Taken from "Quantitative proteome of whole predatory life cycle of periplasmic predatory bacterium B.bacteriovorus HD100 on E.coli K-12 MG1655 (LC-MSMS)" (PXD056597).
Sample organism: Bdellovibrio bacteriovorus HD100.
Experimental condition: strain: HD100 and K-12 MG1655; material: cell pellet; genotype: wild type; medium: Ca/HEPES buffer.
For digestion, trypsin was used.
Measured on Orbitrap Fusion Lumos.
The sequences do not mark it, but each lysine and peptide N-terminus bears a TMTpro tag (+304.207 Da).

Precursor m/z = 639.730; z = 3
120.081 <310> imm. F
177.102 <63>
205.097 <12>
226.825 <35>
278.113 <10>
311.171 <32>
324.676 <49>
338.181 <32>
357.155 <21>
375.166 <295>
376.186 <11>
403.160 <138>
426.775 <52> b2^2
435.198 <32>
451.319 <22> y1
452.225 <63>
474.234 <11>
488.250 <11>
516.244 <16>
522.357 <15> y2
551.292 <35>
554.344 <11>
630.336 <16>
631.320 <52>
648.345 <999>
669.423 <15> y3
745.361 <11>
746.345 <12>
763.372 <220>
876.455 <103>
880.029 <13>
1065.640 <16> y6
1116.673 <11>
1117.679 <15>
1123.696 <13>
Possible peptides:
#1 KDPWLFAK, 0.98
Mods: only the fixed ones
Chemical formula: C74[13C]21H148N14[15N]6O20
Calculated mass: 1916.1705 Da
Backbone bonds with an ion: 4 of 7
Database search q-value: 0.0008
Protein's organism: Bdellovibrio bacteriovorus
Neutral mass: 1916.168 Da
Residues the ladder does not order: K1-D2, P3-L5